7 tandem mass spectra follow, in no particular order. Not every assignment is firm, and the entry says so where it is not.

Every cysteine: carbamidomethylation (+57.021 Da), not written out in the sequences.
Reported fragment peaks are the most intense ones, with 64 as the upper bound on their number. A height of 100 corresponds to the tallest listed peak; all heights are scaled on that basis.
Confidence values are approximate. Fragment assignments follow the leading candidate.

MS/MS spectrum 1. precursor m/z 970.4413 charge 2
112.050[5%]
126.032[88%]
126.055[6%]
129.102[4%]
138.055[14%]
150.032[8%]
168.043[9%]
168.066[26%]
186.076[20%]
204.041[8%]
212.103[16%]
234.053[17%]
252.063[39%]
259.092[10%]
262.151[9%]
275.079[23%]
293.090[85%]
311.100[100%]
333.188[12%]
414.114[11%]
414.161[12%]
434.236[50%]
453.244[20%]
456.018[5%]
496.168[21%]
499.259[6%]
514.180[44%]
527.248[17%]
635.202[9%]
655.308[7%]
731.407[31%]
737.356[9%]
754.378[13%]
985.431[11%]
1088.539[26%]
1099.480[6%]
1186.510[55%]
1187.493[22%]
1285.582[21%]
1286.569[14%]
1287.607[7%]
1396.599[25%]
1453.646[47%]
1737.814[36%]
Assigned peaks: y2 +SR 262.15 | y3 +A 333.19 | y4 +T 434.24 | y7 +PTV 731.41 | y9 +SS(+79.97) 985.43 | y10 +N 1099.48 | y11 +S 1186.51 | y12 +V 1285.58 | y16 1737.81 | b4 414.16 | b5 +L 527.25 | b6 +Q 655.31 | b7 +V 754.38 | y11-H3PO4 1088.54 | y13-NH3 1396.60 | b7-NH3 737.36 | a5 499.26 | int. PNLQ 453.24 | y12 M+1 1286.57
Assignment: DSPNLQVSNSS(+79.97)PTVTASR, leaning; else DSPNLQVSNS(+79.97)SPTVTASR, doubtful
Source protein: Arf-GAP domain-containing protein (A0A913XCK8)

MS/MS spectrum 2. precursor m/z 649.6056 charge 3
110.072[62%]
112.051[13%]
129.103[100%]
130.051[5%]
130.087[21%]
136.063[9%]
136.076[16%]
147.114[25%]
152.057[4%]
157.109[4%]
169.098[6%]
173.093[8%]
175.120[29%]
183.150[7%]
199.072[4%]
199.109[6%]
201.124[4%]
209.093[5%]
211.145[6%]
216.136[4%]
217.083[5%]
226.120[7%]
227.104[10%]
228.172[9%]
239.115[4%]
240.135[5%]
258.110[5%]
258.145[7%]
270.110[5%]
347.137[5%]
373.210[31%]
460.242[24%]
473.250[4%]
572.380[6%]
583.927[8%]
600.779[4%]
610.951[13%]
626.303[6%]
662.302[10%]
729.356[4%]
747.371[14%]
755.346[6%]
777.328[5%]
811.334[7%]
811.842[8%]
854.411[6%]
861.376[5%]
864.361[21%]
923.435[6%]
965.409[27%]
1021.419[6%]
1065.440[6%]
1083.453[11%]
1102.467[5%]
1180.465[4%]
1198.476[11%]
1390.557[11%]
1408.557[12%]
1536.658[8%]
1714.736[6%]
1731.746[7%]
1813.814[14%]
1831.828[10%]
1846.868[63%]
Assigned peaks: y1 +K 147.11 | y3 +PE 373.21 | y4 +S 460.24 | y6 +SD 662.30 | y7 +D 777.33 | y8 +S 864.36 | y9 +T 965.41 | y10 +H 1102.47 | b2 +KV 228.17 | b9 1083.45 | y1-H2O 129.10 | y1-NH3 130.09 | y2-H2O 258.15 | y15-H3PO4²⁺ 811.33 | b2-NH3 211.15 | b7-H3PO4 747.37 | b9-H2O 1065.44 | immonium H 110.07 | immonium Y 136.08 | y15-H3PO4²⁺ M+1 811.84
Assignment: KVS(+79.97)EASYHTSDSDSPEK, fairly confident; else KVSEAS(+79.97)YHTSDSDSPEK, doubtful
Bond coverage: 9 of 16
Source protein: START domain-containing protein (A0A913YAM3)
Residues whose order the peaks leave open: K1-V2, S3-Y7, S12-D13, P15-E16

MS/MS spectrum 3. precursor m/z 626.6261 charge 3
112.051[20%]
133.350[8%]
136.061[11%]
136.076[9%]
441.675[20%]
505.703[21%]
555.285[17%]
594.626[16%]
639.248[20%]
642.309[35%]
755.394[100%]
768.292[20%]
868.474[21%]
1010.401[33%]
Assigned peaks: y5 555.29 | y6 +S 642.31 | y7 +L 755.39 | y8 +I 868.47 | b5 639.25 | b6 +E 768.29 | b7²⁺ +N 441.68 | b8 +Q 1010.40 | b8²⁺ 505.70 | immonium Y 136.08
Assignment: RSS(+79.97)VEENQILSAYSSK, tentative; else RS(+79.97)SVEENQILSAYSSK, tentative
Source protein: DUF4549 domain-containing protein (A0A913YJH0)

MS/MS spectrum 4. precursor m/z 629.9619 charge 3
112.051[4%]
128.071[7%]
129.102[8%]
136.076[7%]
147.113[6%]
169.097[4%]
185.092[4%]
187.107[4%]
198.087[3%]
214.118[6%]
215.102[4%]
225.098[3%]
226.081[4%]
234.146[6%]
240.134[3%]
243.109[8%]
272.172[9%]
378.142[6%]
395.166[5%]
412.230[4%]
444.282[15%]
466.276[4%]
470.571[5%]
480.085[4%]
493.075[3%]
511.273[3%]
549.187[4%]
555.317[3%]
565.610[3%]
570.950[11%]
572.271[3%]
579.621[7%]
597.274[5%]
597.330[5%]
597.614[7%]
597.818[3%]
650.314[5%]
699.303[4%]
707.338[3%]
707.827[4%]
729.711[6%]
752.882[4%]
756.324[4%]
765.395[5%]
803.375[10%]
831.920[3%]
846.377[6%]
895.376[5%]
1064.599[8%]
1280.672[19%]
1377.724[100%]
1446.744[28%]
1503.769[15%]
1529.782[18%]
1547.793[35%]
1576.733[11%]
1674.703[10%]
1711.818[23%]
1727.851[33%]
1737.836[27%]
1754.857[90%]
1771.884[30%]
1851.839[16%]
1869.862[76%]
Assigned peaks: y2 +PR 272.17 | y4 +PP 466.28 | y7²⁺ +SNR 412.23 | y9 +QL 1064.60 | y11 +SE 1280.67 | y12 +P 1377.72 | b2 +QN 243.11 | y13-H3PO4 1446.74 | y14-H3PO4 1547.79 | b2-H2O 225.10 | b2-NH3 226.08
Assignment: QNTS(+79.97)PSEQLSNRPPPR, fairly confident; else QNT(+79.97)SPSEQLSNRPPPR, doubtful
Bond coverage: 7 of 15
Residues whose order the peaks leave open: Q1-N2, T3-S4, S6-E7, Q8-L9, S10-R12, P15-R16

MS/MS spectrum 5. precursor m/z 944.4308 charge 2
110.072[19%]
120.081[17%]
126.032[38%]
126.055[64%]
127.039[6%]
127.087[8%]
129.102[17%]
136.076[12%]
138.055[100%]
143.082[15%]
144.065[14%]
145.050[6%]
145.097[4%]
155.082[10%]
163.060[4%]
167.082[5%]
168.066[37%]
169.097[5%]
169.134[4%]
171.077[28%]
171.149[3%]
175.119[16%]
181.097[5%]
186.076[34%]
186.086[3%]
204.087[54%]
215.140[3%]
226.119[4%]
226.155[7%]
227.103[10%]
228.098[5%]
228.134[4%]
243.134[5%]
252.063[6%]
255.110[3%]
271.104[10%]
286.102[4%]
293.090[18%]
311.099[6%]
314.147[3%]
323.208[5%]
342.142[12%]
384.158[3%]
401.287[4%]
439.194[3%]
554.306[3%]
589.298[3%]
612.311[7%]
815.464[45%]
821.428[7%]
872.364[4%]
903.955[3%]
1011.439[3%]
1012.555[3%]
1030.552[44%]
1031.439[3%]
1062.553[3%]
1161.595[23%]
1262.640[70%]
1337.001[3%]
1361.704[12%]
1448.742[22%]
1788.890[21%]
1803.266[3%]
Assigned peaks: y1 +R 175.12 | y3 +II 401.29 | y7 815.46 | y9 +SQ 1030.55 | y10 +M 1161.60 | y11 +T 1262.64 | y12 +V 1361.70 | y13 +S 1448.74 | b3-H3PO4 271.10 | b4-H3PO4 342.14
Assignment: S(+79.97)NSASVTMSQPSTEIIR, leaning; else SNS(+79.97)ASVTMSQPSTEIIR, doubtful

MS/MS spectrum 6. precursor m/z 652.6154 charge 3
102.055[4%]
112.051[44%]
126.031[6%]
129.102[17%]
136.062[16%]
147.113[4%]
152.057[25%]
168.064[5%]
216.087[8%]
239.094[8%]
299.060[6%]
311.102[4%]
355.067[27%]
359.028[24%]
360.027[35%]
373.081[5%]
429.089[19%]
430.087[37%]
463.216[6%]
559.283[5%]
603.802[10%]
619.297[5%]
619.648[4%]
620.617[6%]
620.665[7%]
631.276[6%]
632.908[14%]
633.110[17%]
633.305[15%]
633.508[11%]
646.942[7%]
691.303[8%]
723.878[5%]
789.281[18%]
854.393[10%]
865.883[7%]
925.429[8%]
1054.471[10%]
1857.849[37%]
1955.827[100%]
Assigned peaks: y1 +K 147.11 | y7 854.39 | y8 +A 925.43 | y8²⁺ 463.22 | y9 +E 1054.47 | b7 789.28 | y1-H2O 129.10 | b7-H3PO4 691.30 | p-CH4SO³⁺ 631.28 | p-NH3³⁺ 646.94 | p 1955.83 | immonium E 102.06
Assignment: KS(+79.97)GSYDAIEATM(+15.99)SEKDK, tentative; else KSGS(+79.97)YDAIEATM(+15.99)SEKDK, doubtful; else KSGSY(+79.97)DAIEATM(+15.99)SEKDK, doubtful
Source protein: Septin (A0A913WTN8)

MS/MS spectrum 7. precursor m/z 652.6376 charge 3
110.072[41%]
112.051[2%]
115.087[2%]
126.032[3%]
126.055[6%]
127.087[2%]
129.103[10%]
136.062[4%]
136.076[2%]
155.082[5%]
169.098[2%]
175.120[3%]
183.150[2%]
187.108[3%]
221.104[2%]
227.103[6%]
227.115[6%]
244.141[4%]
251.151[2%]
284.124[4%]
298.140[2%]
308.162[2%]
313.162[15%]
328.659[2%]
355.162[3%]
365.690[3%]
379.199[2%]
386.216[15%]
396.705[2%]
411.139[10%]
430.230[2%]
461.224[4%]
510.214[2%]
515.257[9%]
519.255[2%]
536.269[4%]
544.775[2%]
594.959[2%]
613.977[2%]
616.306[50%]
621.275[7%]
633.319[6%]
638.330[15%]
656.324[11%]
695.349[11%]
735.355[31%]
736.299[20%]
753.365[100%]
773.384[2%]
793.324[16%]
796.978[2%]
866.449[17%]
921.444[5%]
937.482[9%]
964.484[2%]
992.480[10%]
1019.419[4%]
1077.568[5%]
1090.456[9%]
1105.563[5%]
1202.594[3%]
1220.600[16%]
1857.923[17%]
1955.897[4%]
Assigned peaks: y3 +NRP 386.22 | y4 +E 515.26 | y5 +T 616.31 | y6 +H 753.37 | y7 +I 866.45 | y8 +A 937.48 | y11 +GPE 1220.60 | y14²⁺ +PLD 773.38 | b2 +SR 244.14 | b3 +S(+79.97) 411.14 | b5 +PL 621.28 | b6 +D 736.30 | b7 +G 793.32 | b9 +PE 1019.42 | b9²⁺ 510.21 | b10 +A 1090.46 | y6-H2O 735.36 | y11-H2O 1202.59 | b2-NH3 227.12 | b3-H3PO4 313.16 | b6-H3PO4 638.33 | b7-H3PO4 695.35 | b8-H3PO4²⁺ 396.71 | b9-H3PO4 921.44 | b9-H3PO4²⁺ 461.22 | b10-H3PO4 992.48 | b11-H3PO4 1105.56 | p 1955.90 | int. GP-CO 127.09 | int. GP 155.08 | int. PE 227.10 | int. IH 251.15 | int. GPE 284.12 | int. PEA 298.14 | int. GPEA 355.16 | immonium H 110.07
Assignment: SRS(+79.97)PLDGPEAIHTENRP, confident
Bond coverage: 11 of 16
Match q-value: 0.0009
Source protein: Uncharacterized protein (A0A913WT98)
Residues whose order the peaks leave open: S1-R2, P4-L5, P8-E9, N15-P17

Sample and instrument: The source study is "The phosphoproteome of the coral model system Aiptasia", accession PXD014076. Species: Exaiptasia diaphana. Protease: trypsin. Note that fragments of known charge are reported as if singly charged.